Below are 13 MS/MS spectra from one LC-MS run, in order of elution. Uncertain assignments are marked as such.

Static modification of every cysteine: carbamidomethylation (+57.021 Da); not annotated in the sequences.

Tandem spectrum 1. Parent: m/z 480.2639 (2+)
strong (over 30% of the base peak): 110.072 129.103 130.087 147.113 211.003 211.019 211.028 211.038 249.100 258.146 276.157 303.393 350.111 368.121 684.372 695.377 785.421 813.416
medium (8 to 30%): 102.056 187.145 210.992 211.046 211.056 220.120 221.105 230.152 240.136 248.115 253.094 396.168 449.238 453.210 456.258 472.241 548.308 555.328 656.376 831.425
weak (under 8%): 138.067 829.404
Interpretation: IGREVEEK, more likely than not, 75%; or another sequence or form, less likely, 25%
Annotation:
mz,ion
102.06,imm E
129.10,y1-18
130.09,y1-17
147.11,y1
220.12,b4-17^2
258.15,y2-18
276.16,y2
456.26,b4
555.33,b5
656.38,a6
684.37,b6
785.42,a7
813.42,b7
829.40,y7-17

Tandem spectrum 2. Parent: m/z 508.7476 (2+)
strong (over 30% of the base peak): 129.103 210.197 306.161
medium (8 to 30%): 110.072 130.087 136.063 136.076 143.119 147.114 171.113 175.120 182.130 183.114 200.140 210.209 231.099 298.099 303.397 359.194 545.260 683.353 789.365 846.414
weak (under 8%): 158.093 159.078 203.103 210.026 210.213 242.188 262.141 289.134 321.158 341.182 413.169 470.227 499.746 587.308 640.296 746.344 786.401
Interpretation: QVSDVEPDK, highly likely, 90%
Annotation:
mz,ion
129.10,y1-18
130.09,y1-17
147.11,y1
200.14,a2
262.14,y2
341.18,y3-18
359.19,y3
413.17,b4-17
470.23,y4-18
499.75,prec-18^2
587.31,y5
640.30,b6-18
789.37,y7

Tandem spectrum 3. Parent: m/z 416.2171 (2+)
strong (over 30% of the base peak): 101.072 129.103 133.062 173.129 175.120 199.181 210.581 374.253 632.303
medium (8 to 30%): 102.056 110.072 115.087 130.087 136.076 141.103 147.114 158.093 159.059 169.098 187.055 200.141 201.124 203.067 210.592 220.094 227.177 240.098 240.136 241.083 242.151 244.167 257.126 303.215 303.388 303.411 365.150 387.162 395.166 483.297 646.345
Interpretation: LLQQESN, more likely than not, 70%; or another sequence or form, less likely, 30%
Annotation:
mz,ion
101.07,imm Q
102.06,imm E
133.06,y1
199.18,a2
203.07,y2-17
220.09,y2
227.18,b2
483.30,b4

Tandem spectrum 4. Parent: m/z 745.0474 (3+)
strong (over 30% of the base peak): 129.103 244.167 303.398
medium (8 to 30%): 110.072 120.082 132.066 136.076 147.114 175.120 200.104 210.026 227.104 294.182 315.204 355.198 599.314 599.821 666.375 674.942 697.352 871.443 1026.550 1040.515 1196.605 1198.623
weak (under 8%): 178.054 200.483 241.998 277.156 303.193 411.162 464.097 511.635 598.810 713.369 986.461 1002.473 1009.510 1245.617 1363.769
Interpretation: none found

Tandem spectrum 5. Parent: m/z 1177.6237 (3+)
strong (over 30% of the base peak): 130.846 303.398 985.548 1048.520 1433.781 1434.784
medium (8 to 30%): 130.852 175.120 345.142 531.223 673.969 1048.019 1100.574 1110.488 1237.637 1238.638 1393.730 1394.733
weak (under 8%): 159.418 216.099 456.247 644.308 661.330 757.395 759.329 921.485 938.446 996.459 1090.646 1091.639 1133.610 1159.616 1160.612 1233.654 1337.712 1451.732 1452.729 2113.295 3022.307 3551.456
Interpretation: unidentified

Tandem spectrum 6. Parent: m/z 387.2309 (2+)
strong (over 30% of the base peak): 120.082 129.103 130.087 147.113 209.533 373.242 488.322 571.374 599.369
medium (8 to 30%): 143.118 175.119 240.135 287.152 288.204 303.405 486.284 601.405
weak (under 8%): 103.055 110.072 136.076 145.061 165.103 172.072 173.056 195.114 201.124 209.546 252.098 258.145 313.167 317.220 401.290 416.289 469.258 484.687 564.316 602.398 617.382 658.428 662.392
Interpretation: not identified

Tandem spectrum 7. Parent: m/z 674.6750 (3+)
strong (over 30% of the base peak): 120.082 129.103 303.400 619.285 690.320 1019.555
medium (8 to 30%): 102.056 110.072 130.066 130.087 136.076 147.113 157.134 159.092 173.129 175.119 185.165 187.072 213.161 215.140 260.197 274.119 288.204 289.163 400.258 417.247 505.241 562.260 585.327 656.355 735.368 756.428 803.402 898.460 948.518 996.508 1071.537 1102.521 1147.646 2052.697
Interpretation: LGSEVVATEQGFIAGGTDNR isolated at M+1, highly likely, 90%
Annotation:
mz,ion
102.06,imm E
120.08,imm F
175.12,y1
289.16,y2
505.24,y4
562.26,y5
585.33,b6
619.29,y6
690.32,y7
803.40,y8
996.51,b10-18
1071.54,b11

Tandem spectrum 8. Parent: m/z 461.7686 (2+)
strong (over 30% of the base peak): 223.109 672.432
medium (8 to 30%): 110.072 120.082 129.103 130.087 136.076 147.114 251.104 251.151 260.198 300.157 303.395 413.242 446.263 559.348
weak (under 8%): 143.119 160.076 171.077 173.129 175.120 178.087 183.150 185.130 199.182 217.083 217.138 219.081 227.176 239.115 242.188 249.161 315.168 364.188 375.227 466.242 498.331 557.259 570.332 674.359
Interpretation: SYLIDLAK, more likely than not, 70%; or another sequence or form, less likely, 30%
Annotation:
mz,ion
129.10,y1-18
130.09,y1-17
136.08,imm Y
147.11,y1
185.13,internal LA
199.18,internal LI-28
223.11,a2
227.18,internal LI
251.10,b2
300.16,internal DLA
364.19,b3
413.24,internal IDLA
446.26,y4
559.35,y5
672.43,y6

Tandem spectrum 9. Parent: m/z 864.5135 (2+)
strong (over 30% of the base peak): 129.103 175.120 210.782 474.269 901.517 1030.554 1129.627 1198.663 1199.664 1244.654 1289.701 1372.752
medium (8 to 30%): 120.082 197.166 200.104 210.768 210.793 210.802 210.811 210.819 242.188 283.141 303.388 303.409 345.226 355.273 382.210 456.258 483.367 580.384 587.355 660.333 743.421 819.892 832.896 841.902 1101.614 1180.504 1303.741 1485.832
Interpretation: no reliable match

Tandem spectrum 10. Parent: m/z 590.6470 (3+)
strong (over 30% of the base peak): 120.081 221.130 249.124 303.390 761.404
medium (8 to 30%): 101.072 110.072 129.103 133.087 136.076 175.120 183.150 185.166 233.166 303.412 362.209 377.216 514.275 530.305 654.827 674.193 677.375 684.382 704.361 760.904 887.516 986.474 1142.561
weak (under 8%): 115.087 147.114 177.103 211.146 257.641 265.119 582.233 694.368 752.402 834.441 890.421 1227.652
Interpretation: unassigned

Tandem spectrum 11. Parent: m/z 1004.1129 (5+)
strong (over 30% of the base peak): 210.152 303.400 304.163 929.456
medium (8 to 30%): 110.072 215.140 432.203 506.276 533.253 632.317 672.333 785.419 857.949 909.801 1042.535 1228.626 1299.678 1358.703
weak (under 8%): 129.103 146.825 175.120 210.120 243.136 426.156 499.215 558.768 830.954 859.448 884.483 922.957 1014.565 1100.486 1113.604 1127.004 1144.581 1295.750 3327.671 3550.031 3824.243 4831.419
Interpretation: not identified

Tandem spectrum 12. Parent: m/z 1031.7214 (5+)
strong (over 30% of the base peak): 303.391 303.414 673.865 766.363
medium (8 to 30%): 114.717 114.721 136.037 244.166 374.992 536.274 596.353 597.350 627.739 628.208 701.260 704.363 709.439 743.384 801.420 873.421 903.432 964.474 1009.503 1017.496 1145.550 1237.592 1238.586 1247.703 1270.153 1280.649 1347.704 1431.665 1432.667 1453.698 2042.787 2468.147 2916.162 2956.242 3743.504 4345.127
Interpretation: no confident match

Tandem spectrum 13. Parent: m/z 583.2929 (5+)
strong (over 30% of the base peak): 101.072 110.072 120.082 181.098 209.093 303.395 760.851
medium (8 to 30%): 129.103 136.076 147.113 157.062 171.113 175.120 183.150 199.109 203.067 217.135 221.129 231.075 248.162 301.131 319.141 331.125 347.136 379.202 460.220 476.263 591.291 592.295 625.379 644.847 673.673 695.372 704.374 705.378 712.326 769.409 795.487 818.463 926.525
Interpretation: SDQFPTYHFANVVDDHLMGITHVLR, highly likely, 90%
Annotation:
mz,ion
101.07,imm Q
110.07,imm H
120.08,imm F
136.08,imm Y
175.12,y1
203.07,b2
331.13,b3
625.38,y5
795.49,y7
926.53,y8

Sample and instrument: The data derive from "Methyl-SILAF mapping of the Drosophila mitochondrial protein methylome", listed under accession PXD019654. Species of origin: Drosophila melanogaster. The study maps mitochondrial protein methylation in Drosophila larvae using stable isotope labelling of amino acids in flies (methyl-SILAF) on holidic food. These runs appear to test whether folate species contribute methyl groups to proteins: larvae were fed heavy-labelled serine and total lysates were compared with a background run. The proteins had been digested by trypsin. Peptide fragmentation: HCD.